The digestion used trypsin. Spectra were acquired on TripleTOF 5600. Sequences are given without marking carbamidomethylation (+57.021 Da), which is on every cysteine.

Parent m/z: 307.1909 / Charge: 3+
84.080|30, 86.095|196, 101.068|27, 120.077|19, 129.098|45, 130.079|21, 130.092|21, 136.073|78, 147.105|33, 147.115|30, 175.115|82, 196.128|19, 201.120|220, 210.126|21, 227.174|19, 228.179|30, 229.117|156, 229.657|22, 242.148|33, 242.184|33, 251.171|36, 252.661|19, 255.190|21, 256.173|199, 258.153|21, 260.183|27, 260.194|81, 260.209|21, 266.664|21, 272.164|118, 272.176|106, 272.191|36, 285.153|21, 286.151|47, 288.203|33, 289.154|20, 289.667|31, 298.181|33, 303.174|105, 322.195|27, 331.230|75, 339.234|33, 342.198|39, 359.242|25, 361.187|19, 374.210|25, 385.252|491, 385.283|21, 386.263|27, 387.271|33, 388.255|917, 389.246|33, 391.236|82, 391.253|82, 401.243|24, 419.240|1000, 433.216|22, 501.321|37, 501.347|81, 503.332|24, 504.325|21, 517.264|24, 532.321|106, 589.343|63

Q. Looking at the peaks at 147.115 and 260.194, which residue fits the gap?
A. Here the gap is 113.079, a match for leucine or isoleucine (L/I) with its residue mass of 113.084.

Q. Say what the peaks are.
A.
147.12 y1
260.19 y2
388.26 y3
501.35 y4
251.17 y4^2+
272.16 b3
419.24 b4
532.32 b5
391.24 a4
504.33 a5
86.10 Imm-L/I

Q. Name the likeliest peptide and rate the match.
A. IASFLQLK
Estimated confidence: 0.85
Next best: none close

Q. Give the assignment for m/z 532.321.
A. Peak m/z 532.321 -> b5: the first 5 residues (IASFL), charge 1+.

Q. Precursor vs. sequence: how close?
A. Theory gives m/z 307.1919; the error is then -3.2 ppm.

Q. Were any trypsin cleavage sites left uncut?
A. None were missed.